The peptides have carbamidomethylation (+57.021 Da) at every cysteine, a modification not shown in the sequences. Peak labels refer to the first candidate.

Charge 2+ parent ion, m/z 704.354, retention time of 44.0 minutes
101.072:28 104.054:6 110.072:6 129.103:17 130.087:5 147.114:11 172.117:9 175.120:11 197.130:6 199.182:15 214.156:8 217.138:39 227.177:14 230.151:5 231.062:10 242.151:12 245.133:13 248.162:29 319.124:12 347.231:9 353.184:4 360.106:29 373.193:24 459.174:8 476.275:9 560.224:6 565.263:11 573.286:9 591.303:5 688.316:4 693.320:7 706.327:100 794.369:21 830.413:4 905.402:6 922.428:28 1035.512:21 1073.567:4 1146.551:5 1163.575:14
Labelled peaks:
* 217.138 = a2
* 922.428 = y8
* 101.072 = Imm-Q
* 373.193 = b3
* 1035.512 = y9
* 794.369 = y7
* 1163.575 = y10
* 245.133 = b2
* 175.120 = y1
* 565.263 = y5
* 573.286 = y10-H2O^2
* 693.320 = y6
* 104.054 = Imm-M
* 905.402 = y8-NH3
* 1146.551 = y10-NH3
Candidate sequences:
1) MIQIQTQSSSER (confident, 99%)
Mods: none; Molecular formula: C56H98N18O22S; Intensity explained: 42%; Cleavages seen: 7 of 11; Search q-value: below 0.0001; Protein match: CRAL-TRIO domain-containing protein (CAALFM_C603470WA, A0A1D8PQ60); Protein's organism: Candida albicans; Order not fixed by the main ion series: M1-I2, S8-E11

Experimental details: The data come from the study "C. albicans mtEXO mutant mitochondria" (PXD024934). The sample was taken from Candida albicans. The sample: material: isolated mitochondria; extract: FASP trypsin digest. The sample was digested using trypsin. The peptide ions were fragmented by HCD; the mass spectrometer was LTQ Orbitrap Elite.